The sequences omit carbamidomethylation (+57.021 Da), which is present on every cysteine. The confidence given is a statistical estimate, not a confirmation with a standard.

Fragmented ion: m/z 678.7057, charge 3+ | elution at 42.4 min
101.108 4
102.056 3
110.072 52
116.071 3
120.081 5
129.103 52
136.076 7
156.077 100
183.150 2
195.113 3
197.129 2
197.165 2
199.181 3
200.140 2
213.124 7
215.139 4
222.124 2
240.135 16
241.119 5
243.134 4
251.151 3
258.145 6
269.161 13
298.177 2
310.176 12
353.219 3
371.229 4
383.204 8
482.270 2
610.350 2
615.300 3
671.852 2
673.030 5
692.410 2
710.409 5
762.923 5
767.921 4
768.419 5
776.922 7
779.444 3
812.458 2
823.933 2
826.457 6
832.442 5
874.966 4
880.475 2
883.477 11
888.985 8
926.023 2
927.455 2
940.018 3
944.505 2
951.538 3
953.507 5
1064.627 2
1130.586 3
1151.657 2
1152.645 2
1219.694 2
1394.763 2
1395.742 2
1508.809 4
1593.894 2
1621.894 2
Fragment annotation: 101.108 is a(1), 102.056 is Imm-E, 110.072 is Imm-H, 156.077 is y(1), 215.139 is internal-EL-CO, 240.135 is b(2)-H2O, 241.119 is b(2)-NH3, 243.134 is internal-EL, 251.151 is y(2)-H2O, 258.145 is b(2), 269.161 is y(2), 298.177 is internal-SPL, 353.219 is b(3)-H2O, 371.229 is b(3), 383.204 is y(3), 482.270 is y(4), 610.350 is y(11)(2+), 615.300 is b(5), 671.852 is b(12)(2+), 673.030 is precursor-NH3(3+), 692.410 is y(6), 710.409 is y(13)(2+), 767.921 is y(14)(2+), 768.419 is y(14)(2+) M+1, 776.922 is b(14)(2+), 779.444 is y(7), 823.933 is y(15)-NH3(2+), 826.457 is b(15)(2+), 832.442 is y(15)(2+), 874.966 is b(16)-NH3(2+), 880.475 is y(16)-NH3(2+), 883.477 is b(16)(2+), 888.985 is y(16)(2+), 940.018 is b(17)(2+), 944.505 is y(17)-H2O(2+), 953.507 is y(17)(2+), 1219.694 is y(11)
Sequence: KELEDSLGNLRSPLVNLH (99%)
Modified residues: none | Calculated mass: 2033.0906 Da | Precursor error: +2.3 ppm | Intensity explained: 70% | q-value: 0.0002 | Precursor neutral mass: 2033.095 Da

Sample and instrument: The sample was prepared from Macrostomum lignano. The sample: strain: DV1; material: tail tissue; extract: deglycosylated. Digestion was done with Lys-N. Mass spectrometer Q Exactive, fragmentation HCD.